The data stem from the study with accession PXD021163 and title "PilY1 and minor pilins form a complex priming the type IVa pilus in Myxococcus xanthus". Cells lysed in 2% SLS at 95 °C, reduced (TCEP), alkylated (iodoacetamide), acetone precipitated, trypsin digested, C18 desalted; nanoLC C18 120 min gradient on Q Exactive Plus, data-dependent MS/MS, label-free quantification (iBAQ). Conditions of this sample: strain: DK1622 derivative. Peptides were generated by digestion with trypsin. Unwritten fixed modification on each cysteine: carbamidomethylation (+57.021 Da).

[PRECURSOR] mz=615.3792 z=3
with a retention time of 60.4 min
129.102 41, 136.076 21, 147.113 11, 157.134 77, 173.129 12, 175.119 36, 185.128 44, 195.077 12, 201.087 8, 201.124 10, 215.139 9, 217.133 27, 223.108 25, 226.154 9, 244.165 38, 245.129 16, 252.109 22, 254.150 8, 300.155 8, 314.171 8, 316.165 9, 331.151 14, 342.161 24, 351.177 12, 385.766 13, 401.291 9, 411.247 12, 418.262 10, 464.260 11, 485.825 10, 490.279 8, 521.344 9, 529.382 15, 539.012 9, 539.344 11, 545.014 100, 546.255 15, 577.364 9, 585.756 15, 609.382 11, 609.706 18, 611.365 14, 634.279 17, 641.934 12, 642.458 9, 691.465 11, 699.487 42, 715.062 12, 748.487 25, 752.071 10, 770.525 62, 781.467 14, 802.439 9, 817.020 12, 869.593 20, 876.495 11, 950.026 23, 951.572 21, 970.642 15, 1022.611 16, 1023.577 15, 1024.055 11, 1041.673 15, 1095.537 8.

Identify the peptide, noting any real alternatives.
NPHNVLKATVAGLKLLR
Confidence: 0.99

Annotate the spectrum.
- 175.119: y1+
- 401.291: y3+
- 529.382: y4+
- 699.487: y6+
- 770.525: y7+
- 385.766: y7++
- 869.593: y8+
- 970.642: y9+
- 485.825: y9++
- 1041.673: y10+
- 521.344: y10++
- 641.934: y12++
- 691.465: y13++
- 748.487: y14++
- 817.020: y15++
- 545.014: y15+++
- 577.364: y16+++
- 195.077: b2-NH3+
- 331.151: b3-H2O+
- 609.382: precursor-H2O+++
- 609.706: precursor-NH3+++
- 351.177: int HNV
- 464.260: int HNVL
Probable second peptide in the scan: ALEPFFTTRPHHAGLGLSIVHR, charge 4, m/z 614.84; its peaks: b2+ 185.128, b3+ 314.171, y3+ 411.247, y5+ 611.365, y7+ 781.467, y9+ 951.572, y10+ 1022.611